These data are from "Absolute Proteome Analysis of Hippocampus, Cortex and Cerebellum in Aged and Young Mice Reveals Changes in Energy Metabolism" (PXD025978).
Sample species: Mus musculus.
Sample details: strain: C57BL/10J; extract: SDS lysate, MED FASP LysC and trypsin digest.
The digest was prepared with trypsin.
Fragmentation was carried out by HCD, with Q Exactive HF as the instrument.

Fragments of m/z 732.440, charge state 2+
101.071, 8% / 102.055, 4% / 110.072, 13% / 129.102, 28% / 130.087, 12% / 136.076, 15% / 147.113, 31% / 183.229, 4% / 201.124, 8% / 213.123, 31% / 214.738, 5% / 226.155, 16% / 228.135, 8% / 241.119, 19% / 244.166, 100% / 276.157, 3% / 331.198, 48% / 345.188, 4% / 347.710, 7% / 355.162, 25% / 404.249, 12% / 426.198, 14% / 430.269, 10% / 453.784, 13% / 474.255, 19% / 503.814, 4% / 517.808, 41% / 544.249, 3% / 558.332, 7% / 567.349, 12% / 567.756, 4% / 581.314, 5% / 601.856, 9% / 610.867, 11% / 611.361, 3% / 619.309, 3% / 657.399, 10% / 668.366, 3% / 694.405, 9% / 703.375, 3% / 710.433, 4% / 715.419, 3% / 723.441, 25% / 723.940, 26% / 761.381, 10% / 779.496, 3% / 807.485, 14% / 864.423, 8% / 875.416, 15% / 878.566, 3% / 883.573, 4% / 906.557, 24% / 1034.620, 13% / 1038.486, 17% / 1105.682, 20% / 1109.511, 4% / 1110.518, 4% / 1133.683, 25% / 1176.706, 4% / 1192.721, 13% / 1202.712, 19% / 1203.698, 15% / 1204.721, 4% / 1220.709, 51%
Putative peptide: TSRVHLIVQVSPK
Chance of being right: 99%
Molecular formula: C65H114N20O18
Matched intensity: 71%
Bond coverage: 9 of 12
Protein: Neurotrimin (Ntm, Q99PJ0)
Residues: 125-137
Species: Mus musculus
Residues the ladder does not order: T1-R3, V4-H5
Identified fragments: 147.113 [y1] | 244.166 [y2] | 331.198 [y3] | 430.269 [y4] | 558.332 [y5] | 657.399 [y6] | 883.573 [y8] | 345.188 [b3] | 581.314 [b5] | 694.405 [b6] | 347.710 [b6^2] | 807.485 [b7] | 404.249 [b7^2] | 906.557 [b8] | 453.784 [b8^2] | 1034.620 [b9] | 517.808 [b9^2] | 1133.683 [b10] | 567.349 [b10^2] | 1220.709 [b11] | 610.867 [b11^2] | 129.102 [y1-H2O] | 130.087 [y1-NH3] | 226.155 [y2-H2O] | 1202.712 [b11-H2O] | 1203.698 [b11-NH3] | 601.856 [b11-H2O^2] | 779.496 [a7] | 878.566 [a8] | 1192.721 [a11] | 723.441 [precursor-H2O^2] | 723.940 [precursor-NH3^2] | 228.135 [VQ internal] | 101.071 [Imm-Q] | 110.072 [Imm-H]